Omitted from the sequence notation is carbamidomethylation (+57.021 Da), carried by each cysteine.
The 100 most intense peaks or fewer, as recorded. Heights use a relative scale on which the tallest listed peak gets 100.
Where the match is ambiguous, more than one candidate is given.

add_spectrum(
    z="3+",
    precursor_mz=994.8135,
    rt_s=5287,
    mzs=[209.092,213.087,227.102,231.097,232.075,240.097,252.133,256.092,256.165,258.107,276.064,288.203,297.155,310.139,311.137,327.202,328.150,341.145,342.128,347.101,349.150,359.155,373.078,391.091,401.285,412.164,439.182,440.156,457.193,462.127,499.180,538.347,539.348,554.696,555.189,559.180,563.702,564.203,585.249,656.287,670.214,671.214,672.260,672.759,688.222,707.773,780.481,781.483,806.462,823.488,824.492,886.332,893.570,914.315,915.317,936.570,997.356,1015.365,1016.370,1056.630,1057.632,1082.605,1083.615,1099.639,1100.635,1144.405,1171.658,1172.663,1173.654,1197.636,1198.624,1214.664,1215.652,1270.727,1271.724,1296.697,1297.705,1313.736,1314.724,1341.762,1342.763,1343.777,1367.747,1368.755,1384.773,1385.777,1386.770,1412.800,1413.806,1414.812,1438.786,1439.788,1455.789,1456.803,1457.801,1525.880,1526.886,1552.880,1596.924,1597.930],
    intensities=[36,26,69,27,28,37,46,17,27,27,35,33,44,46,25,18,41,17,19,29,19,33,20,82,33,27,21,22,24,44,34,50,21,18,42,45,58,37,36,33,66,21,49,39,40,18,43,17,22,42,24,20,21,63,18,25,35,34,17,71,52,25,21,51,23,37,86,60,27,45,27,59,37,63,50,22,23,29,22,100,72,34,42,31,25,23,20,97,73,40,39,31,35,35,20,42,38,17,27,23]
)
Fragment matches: none
Candidates, best first: no reliable match
Observed mass: 2981.419 Da

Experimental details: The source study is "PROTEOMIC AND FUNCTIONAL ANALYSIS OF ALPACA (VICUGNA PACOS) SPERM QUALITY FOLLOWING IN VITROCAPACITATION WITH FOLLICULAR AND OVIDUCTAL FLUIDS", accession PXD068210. The sample material stems from Vicugna pacos. Proteolysis was carried out with trypsin. Acquisition details: instrument Q Exactive, fragmentation HCD.